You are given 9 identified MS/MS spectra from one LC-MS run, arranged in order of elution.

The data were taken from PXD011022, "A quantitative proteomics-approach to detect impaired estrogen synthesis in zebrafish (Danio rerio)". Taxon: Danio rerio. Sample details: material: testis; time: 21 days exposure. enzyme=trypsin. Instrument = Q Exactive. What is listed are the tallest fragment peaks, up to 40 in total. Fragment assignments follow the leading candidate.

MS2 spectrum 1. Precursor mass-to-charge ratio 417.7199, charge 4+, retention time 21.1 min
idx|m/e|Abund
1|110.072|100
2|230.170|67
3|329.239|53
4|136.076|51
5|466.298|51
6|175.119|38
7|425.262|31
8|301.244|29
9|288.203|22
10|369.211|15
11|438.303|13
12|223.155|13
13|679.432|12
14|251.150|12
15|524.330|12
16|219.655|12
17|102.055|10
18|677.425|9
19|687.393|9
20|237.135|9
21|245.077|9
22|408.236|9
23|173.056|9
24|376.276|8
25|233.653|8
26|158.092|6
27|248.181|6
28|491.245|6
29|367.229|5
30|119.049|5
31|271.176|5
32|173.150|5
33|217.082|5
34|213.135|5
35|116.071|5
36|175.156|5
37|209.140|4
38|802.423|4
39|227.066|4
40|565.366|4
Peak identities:
102.055  imm E
110.072  imm H
136.076  imm Y
158.092  y1-NH3
173.056  int. GD
175.119  y1
209.140  int. HV-CO
213.135  y3²⁺
217.082  int. DE-CO
223.155  int. HL-CO
227.066  int. DE-H2O
230.170  tag ion
233.653  b2²⁺
237.135  int. HV
245.077  int. DE
251.150  int. HL
271.176  y2-NH3
288.203  y2
301.244  a1
329.239  b1
369.211  b5²⁺
408.236  y3-NH3
425.262  y3
438.303  a2
466.298  b2
491.245  b7²⁺
524.330  y4
565.366  b3
687.393  y5
802.423  y6
Top candidate: (tmt)-VHVGDEDYVHLR
Estimated probability: 99%
Formula: C71[13C]4H115N20[15N]O22
Cleavages seen: 10 of 11

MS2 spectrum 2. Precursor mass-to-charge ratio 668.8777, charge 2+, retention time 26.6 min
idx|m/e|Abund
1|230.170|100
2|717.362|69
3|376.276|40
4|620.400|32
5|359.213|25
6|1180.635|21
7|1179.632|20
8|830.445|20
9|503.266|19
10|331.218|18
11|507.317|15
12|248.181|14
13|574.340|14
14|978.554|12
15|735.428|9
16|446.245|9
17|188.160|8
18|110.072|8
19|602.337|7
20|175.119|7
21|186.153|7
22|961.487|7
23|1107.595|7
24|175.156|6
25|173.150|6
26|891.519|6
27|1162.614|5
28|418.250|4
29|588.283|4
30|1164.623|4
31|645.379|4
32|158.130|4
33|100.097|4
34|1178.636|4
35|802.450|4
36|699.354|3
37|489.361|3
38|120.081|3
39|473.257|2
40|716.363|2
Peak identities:
230.170  tag ion
331.218  a1
359.213  b1
376.276  y1
418.250  a2
446.245  b2
503.266  b3
507.317  y2
574.340  a4
602.337  b4
620.400  y3
699.354  b5-H2O
717.362  b5
735.428  y4
802.450  a6
830.445  b6
891.519  y6
961.487  b7
978.554  y7
Top candidate: (tmt)-ESGVDLMK(tmt)
Estimated probability: 99%
Formula: C52[13C]8H103N11[15N]2O18S
Cleavages seen: 7 of 7

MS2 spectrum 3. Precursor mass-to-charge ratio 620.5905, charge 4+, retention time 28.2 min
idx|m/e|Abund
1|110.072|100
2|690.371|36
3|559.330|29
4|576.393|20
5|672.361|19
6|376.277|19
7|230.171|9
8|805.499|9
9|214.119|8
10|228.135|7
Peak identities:
110.072  imm H
214.119  int. NV
228.135  int. IN
230.171  tag ion
376.277  y1
559.330  b3
576.393  y3
672.361  b4-H2O
690.371  b4
805.499  y5
Top candidate: (tmt)-DLTMHINVGAQQHTQSLK(tmt)
Estimated probability: 90%
Formula: C101[13C]8H181N29[15N]2O32S
Cleavages seen: 5 of 17

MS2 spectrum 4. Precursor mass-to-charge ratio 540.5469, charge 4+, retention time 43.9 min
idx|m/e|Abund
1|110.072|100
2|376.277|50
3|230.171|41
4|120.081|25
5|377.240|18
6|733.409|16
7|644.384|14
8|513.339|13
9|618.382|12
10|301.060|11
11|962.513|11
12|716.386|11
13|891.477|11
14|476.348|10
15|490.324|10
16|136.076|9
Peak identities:
110.072  imm H
120.081  imm F
230.171  tag ion
376.277  y1
377.240  b1
490.324  b2
513.339  y2
618.382  b3
716.386  b4-NH3
733.409  b4
891.477  b6
962.513  b7
Top candidate: (tmt)-FIQDSAAHSFLAEHK(tmt)
Estimated probability: 99%
Formula: C93[13C]8H153N23[15N]2O27
Cleavages seen: 8 of 14

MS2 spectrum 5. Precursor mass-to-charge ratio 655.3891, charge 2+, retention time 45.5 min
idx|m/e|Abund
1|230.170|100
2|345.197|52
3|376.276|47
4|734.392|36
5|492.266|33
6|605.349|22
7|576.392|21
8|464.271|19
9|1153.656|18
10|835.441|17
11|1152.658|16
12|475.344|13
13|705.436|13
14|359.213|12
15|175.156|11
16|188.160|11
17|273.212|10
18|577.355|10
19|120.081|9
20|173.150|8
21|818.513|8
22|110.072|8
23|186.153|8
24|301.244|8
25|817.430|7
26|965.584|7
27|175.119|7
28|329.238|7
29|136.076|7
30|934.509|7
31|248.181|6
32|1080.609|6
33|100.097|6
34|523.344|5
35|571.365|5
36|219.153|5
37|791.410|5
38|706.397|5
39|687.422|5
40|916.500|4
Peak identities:
120.081  imm F
230.170  tag ion
345.197  b1
376.276  y1
464.271  a2
475.344  y2
492.266  b2
576.392  y3
577.355  a3
605.349  b3
687.422  y4-H2O
705.436  y4
706.397  a4
734.392  b4
817.430  b5-H2O
818.513  y5
835.441  b5
916.500  b6-H2O
934.509  b6
965.584  y6
Top candidate: (tmt)-DFLETVK(tmt)
Estimated probability: 99%
Formula: C55[13C]8H102N10[15N]2O17
Cleavages seen: 6 of 6

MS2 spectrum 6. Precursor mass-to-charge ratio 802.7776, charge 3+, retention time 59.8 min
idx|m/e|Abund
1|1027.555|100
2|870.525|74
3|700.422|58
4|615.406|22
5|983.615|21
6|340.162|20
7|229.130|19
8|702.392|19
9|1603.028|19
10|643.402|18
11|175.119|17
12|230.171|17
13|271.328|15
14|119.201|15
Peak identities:
175.119  y1
230.171  tag ion
340.162  int. PGGQ
615.406  a5
643.402  b5
700.422  b6
702.392  y6
870.525  b8
983.615  b9
1027.555  y9
Top candidate: (tmt)-GLSGVGLGLGPGGQPIDATQLNR
Estimated probability: 90%
Formula: C101[13C]4H177N30[15N]O33
Cleavages seen: 7 of 22

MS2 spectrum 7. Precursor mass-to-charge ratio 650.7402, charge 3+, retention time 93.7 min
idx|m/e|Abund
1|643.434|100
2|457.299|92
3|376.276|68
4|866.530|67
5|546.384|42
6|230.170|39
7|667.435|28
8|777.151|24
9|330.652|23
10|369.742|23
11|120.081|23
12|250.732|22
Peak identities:
230.170  tag ion
376.276  y1
457.299  b2
546.384  y3
643.434  y4
667.435  b4
866.530  b7
Top candidate: (tmt)-LNPLAAGLNLTPGLK(tmt)
Estimated probability: 90%
Formula: C84[13C]8H158N20[15N]2O23
Cleavages seen: 6 of 14

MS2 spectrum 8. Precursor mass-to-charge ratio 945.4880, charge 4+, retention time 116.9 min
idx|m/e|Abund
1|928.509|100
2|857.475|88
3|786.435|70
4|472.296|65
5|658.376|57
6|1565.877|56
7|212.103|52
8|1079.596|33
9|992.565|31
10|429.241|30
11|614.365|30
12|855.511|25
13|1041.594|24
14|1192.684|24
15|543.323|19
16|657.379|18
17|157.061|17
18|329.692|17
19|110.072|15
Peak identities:
110.072  imm H
212.103  int. NP
472.296  b2
543.323  y5
614.365  y6
658.376  b3
786.435  b4
855.511  y9
857.475  b5
928.509  b6
992.565  y10
1041.594  b7
1079.596  y11
1192.684  y12
1565.877  y15
Top candidate: (tmt)-ELWQAALSSLNPNPTDSC(cam)PLYLSHAAVAALPSR
Estimated probability: 90%
Formula: C165[13C]4H265N44[15N]O51S
Cleavages seen: 13 of 32

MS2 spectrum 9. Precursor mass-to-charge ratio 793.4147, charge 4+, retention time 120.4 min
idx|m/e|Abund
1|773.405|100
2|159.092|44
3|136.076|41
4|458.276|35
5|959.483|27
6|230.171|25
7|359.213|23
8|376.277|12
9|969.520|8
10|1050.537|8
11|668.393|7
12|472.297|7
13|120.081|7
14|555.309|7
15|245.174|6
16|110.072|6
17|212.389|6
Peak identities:
110.072  imm H
120.081  imm F
136.076  imm Y
159.092  imm W
230.171  tag ion
359.213  b1
376.277  y1
472.297  b2
773.405  b4
959.483  b5
Top candidate: (tmt)-ELWDWLYSLEAEK(tmt)FEHMEK(tmt)
Estimated probability: 90%
Formula: C140[13C]12H223N28[15N]3O40S
Cleavages seen: 5 of 18